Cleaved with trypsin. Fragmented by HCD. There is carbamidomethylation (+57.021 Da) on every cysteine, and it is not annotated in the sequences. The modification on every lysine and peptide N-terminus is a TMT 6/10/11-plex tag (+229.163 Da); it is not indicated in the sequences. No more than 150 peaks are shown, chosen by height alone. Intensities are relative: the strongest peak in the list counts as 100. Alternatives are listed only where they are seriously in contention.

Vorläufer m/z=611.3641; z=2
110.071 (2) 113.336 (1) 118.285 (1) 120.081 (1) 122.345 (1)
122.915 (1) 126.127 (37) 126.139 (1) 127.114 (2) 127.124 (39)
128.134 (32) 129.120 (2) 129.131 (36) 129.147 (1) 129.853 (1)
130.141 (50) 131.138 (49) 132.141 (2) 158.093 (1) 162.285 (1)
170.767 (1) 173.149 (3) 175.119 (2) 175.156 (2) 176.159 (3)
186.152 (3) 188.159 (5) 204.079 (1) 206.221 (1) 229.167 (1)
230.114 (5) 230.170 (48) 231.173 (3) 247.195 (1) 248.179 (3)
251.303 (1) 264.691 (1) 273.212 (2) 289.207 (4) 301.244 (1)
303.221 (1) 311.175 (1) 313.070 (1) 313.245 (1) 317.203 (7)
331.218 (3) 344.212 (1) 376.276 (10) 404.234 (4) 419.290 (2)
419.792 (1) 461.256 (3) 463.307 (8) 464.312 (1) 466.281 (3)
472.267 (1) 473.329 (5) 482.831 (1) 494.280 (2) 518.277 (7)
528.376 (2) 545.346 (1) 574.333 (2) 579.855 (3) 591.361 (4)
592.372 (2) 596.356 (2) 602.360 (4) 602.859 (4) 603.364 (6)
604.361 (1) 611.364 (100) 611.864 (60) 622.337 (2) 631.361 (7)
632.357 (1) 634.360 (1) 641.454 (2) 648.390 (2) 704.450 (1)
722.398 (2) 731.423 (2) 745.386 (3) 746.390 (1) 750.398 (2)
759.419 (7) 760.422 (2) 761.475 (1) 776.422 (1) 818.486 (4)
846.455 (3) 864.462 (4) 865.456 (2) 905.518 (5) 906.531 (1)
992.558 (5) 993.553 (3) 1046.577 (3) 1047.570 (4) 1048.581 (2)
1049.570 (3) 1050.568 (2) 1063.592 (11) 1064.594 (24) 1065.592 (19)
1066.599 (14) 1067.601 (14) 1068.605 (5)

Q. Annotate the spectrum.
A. 376.276 is y1 | 463.307 is y2 | 591.361 is y3 | 704.450 is y4 | 761.475 is y5 | 818.486 is y6 | 905.518 is y7 | 317.203 is b1 | 404.234 is b2 | 461.256 is b3 | 518.277 is b4 | 631.361 is b5 | 759.419 is b6 | 846.455 is b7 | 574.333 is y3-NH3 | 344.212 is y4-NH3 2+ | 289.207 is a1 | 603.364 is a5 | 731.423 is a6 | 602.360 is parent-H2O 2+ | 611.364 is parent 2+ | 230.170 is whole tag | 126.127 is reporter | 127.124 is reporter | 128.134 is reporter | 129.131 is reporter | 130.141 is reporter | 131.138 is reporter | 132.141 is reporter isotope | 231.173 is whole tag isotope | 464.312 is y2 isotope | 602.859 is parent-H2O 2+ isotope | 611.864 is parent 2+ isotope | 760.422 is b6 isotope

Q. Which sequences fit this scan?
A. SSGGLQSK
How sure: near certain